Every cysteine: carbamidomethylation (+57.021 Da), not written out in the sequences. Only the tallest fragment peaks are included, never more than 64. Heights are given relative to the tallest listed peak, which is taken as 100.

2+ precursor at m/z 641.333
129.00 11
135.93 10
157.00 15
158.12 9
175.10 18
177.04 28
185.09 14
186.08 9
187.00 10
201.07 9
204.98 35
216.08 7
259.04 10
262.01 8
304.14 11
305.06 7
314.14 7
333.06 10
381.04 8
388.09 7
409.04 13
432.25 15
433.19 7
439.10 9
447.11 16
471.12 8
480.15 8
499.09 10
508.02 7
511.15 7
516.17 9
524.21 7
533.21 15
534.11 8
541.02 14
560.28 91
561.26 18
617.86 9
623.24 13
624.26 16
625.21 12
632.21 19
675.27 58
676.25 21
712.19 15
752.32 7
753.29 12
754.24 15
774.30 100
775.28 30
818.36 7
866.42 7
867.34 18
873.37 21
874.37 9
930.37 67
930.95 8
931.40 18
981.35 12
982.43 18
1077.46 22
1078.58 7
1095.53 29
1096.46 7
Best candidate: GFFGVVDLNTGR
Confidence: 99%
PTMs: none; Molecular formula: C58H88N16O17; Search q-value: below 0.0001; Precursor neutral mass: 1280.651 Da
Identified fragments: 175.10 [y1 +R], 333.06 [y3 +TG], 447.11 [y4 +N], 560.28 [y5 +L], 675.27 [y6 +D], 774.30 [y7 +V], 388.09 [y7++], 873.37 [y8 +V], 930.37 [y9 +G], 1077.46 [y10 +F], 204.98 [b2 +GF], 409.04 [b4 +FG], 508.02 [b5 +V], 157.00 [y1-H2O], 187.00 [b2-H2O], 818.36 [b8-NH3], 177.04 [a2], 381.04 [a4], 480.15 [a5], 632.21 [precursor-H2O++], 561.26 [y5 isotope], 676.25 [y6 isotope], 775.28 [y7 isotope], 874.37 [y8 isotope], 1078.58 [y10 isotope]

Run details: The biological material was derived from Trichodesmium erythraeum IMS101. Digestion enzyme: trypsin. Note that the instrument was Orbitrap Fusion. Fragment m/z values are accurate only to about 0.5.